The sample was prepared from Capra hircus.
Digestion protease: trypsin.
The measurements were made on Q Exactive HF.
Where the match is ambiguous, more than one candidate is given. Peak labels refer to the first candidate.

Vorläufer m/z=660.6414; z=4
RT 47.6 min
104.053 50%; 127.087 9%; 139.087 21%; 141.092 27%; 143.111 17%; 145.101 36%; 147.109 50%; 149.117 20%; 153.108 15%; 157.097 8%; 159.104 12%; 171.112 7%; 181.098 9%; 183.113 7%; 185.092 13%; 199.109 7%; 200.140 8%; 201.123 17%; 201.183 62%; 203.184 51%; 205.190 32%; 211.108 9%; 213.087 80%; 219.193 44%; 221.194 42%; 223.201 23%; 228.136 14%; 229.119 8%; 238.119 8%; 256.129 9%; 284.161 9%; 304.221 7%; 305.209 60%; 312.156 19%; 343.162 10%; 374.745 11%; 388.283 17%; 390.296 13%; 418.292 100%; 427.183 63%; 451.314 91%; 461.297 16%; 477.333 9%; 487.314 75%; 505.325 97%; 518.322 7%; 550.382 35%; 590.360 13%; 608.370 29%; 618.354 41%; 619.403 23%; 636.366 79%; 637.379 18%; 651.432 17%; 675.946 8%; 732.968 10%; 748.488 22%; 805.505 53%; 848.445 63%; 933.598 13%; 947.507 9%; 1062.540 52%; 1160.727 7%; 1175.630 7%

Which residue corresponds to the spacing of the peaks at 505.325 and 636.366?
Difference 131.041, in line with methionine (M) (residue mass 131.040).

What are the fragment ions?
{"y1": 451.31, "y2": 550.38, "y3": 651.43, "y4": 748.49, "y4 2+": 374.75, "y5": 805.51, "y6 2+": 619.40, "y7 2+": 675.95, "y8 2+": 732.97, "b1": 418.29, "b2": 505.33, "b3": 636.37, "b5": 848.45, "b6": 947.51, "b7": 1062.54, "b8": 1175.63, "b2-H2O": 487.31, "b3-H2O": 618.35, "a1": 390.30, "a2": 477.33, "a3": 608.37, "int. TV-H2O": 183.11, "int. PD-CO": 185.09, "int. TV": 201.12, "int. PD": 213.09, "int. DL": 229.12, "int. GPT-H2O": 238.12, "int. GPT": 256.13, "int. PDV": 312.16, "int. DLN": 343.16, "int. PDVD": 427.18, "Imm-M": 104.05, "cleaved tag": 305.21}

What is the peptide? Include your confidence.
[+304.2054]-ISMPDVDLNLK[+304.2054]GPTVK[+304.2054] [99%]

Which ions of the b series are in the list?
b1, b2, b3, b5, b6, b7 and b8.

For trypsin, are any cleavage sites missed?
Missed cleavage count: 1; located after K11.

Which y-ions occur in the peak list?
y1, y2, y3, y4, y5, y6, y7 and y8.

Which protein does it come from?
AHNAK nucleoprotein (AHNAK, A0A452EQJ4), residues 3160 to 3175; number of other genes with the same peptide: 1.